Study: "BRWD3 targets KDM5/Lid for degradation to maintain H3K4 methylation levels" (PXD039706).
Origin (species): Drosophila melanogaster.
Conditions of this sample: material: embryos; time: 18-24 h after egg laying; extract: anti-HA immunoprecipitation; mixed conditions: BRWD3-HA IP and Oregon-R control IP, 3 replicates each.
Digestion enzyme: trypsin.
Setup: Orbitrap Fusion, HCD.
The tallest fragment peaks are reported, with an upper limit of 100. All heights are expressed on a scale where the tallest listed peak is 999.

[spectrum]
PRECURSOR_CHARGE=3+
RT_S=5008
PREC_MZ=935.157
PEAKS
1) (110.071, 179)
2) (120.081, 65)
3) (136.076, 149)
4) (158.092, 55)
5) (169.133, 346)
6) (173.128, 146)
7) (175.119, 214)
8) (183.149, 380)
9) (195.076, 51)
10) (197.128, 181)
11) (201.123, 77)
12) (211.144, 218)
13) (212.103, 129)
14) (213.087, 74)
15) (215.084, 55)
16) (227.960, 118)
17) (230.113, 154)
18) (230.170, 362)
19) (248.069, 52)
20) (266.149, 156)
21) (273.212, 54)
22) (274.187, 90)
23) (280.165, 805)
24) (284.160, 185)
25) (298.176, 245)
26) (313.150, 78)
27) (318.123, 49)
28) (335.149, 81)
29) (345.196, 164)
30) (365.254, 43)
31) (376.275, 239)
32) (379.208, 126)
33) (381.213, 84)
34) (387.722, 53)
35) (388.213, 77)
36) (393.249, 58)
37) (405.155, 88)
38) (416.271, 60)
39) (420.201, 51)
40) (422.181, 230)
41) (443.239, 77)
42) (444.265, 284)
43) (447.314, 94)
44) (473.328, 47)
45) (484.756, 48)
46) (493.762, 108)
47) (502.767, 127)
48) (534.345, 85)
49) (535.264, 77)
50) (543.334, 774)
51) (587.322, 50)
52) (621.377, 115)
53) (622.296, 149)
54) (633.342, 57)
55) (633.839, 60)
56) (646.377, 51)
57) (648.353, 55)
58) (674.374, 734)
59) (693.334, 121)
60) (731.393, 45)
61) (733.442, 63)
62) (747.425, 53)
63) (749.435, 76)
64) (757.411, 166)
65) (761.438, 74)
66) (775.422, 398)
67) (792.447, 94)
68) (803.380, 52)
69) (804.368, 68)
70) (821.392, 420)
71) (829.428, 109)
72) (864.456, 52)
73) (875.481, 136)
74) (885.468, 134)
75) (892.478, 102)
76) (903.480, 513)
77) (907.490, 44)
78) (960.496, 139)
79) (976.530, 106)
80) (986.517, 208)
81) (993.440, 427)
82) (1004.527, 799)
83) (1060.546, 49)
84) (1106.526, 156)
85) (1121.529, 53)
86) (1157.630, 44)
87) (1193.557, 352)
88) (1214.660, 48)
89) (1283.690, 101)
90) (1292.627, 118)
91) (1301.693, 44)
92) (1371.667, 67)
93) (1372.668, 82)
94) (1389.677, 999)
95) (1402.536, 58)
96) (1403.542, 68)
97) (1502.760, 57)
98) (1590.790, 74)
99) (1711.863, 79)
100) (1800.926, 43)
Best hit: [+229.1629]-DVVMTQTPLSLPVSLGDQASISC[+57.0215]R
Match confidence: 99%
Next best: nothing close
Modifications: a TMT 6/10/11-plex tag on the N-terminus and carbamidomethylation on C23 | Calculated monoisotopic mass: 2802.4459 Da | Matched intensity: 76% | Backbone bonds with an ion: 21 of 23 | Precursor neutral mass: 2802.449 Da | Residues the ladder does not order: P8-L9, G16-D17
Explained peaks: 158.092 [y1-NH3]; 169.133 [internal PV-CO]; 173.128 [internal LS-CO]; 175.119 [y1]; 183.149 [internal PL-CO]; 197.128 [internal PV]; 201.123 [internal LS]; 211.144 [internal PL]; 212.103 [internal TQ-H2O]; 230.113 [internal TQ]; 230.170 [intact tag]; 248.069 [internal SC[+57.0215]]; 266.149 [internal PVS-H2O]; 280.165 [internal PLS-H2O]; 284.160 [internal PVS]; 298.176 [internal PLS]; 318.123 [y2-NH3]; 335.149 [y2]; 345.196 [b1]; 405.155 [y3-NH3]; 416.271 [a2]; 422.181 [y3]; 444.265 [b2]; 535.264 [y4]; 543.334 [b3]; 622.296 [y5]; 646.377 [a4]; 674.374 [b4]; 693.334 [y6]; 747.425 [a5]; 757.411 [b5-H2O]; 775.422 [b5]; 803.380 [y7-H2O]; 804.368 [y7-NH3]; 821.392 [y7]; 875.481 [a6]; 885.468 [b6-H2O]; 903.480 [b6]; 976.530 [a7]; 986.517 [b7-H2O]; 993.440 [y9]; 1004.527 [b7]; 1106.526 [y10]; 1193.557 [y11]; 1214.660 [b9]; 1283.690 [b10-H2O]; 1292.627 [y12]; 1301.693 [b10]; 1371.667 [y13-H2O]; 1372.668 [y13-H2O isotope]; 1389.677 [y13]; 1502.760 [y14]